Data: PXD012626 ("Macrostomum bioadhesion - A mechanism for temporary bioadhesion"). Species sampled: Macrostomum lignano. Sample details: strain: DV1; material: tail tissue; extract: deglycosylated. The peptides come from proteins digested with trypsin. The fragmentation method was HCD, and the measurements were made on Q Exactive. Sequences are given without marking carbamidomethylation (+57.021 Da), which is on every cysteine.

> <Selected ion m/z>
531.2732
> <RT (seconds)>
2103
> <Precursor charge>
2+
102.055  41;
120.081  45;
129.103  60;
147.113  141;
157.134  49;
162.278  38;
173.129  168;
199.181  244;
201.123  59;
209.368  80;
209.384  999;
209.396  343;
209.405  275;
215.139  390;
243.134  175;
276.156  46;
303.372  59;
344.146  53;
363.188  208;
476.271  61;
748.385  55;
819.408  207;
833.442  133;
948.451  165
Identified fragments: 147.113 is y1 +K, 276.156 is y2 +E, 363.188 is y3 +S, 476.271 is y4 +L, 819.408 is y7 +DDL, 948.451 is y8 +E, 243.134 is b2 +LE, 129.103 is y1-H2O, 215.139 is a2, 344.146 is int(DDL), 102.055 is imm. E
Proposed sequence: LEDDLLSEK
Estimated probability: 0.99
Other contenders: none close
PTMs: none | Mass error: +2.8 ppm | Cleavages seen: 6 of 8 | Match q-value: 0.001 | Order taken from the database: D3-L5